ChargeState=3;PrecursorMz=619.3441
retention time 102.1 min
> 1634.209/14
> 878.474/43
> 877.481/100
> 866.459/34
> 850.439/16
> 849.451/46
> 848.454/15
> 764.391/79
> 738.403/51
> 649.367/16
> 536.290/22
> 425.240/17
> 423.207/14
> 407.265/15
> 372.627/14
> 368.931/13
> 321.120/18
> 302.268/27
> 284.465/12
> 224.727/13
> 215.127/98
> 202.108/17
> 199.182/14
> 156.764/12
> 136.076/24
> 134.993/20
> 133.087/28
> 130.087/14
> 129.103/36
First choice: N(+0.98)GIHILDLIQTTEFLK
Confidence: strong
PTMs: deamidation on N1; Precursor error: +0.7 ppm; Explained intensity: 52%; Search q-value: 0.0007; From protein: Small ribosomal subunit protein uS2c (rps2, D1J790); Taxon: Ectocarpus siliculosus; Observed mass: 1855.010 Da; Order taken from the database: N1-H4, T11-E13, F14-K16
Peak labels: 877.481 [b8]; 764.391 [b7]; 738.403 [y6]; 849.451 [y7-NH3]; 129.103 [y1-H2O]; 866.459 [y7]; 536.290 [b5]; 649.367 [b6]; 407.265 [y3]; 848.454 [y7-H2O]; 423.207 [b4]; 130.087 [y1-NH3]

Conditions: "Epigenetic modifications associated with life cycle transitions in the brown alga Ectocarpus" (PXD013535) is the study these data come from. Source organism: Ectocarpus siliculosus. Recorded for this sample: strain: Ec32; material: histones from isolated nuclei; extract: acid-extracted histones, SDS-PAGE gel band, protease digest. Proteolytic enzyme: trypsin. The fragmentation method was HCD, and the measurements were made on Q Exactive HF-X.